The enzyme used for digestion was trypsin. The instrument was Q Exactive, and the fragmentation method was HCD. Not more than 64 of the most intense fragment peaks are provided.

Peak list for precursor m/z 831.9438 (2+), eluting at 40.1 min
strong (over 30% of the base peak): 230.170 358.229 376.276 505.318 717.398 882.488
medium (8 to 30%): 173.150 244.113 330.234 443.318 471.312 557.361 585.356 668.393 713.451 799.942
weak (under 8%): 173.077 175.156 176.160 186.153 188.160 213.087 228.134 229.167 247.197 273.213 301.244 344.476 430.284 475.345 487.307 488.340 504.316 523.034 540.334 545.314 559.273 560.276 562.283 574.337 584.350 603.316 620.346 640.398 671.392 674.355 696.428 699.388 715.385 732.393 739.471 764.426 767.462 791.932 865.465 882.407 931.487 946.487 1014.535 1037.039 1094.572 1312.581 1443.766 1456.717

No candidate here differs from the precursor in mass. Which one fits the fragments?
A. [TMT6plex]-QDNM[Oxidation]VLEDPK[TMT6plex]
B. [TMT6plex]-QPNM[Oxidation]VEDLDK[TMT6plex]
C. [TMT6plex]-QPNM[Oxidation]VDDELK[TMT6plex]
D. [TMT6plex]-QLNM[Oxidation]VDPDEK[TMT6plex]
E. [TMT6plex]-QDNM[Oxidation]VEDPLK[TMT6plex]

D = [TMT6plex]-QLNM[Oxidation]VDPDEK[TMT6plex]. Matched ions (b and y): 4 for A, 3 for B, 3 for C, 10 for D and 2 for E.

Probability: 0.99
Fragment matches: internal DP 213.09, internal LN 228.13, whole tag 230.17, a1 330.23, b1 358.23, y1 376.28, a2 443.32, b2 471.31, y2-H2O 487.31, y2 505.32, a3 557.36, b3 585.36, y3-NH3 603.32, y3 620.35, b4-CH4SO 668.39, y4-H2O 699.39, y4 717.40, b4 732.39, b5-CH4SO 767.46, prec-CH4SO++ 799.94, b6-CH4SO 882.49, y6 931.49, b6 946.49, y7-CH4SO 1014.54, b8-CH4SO 1094.57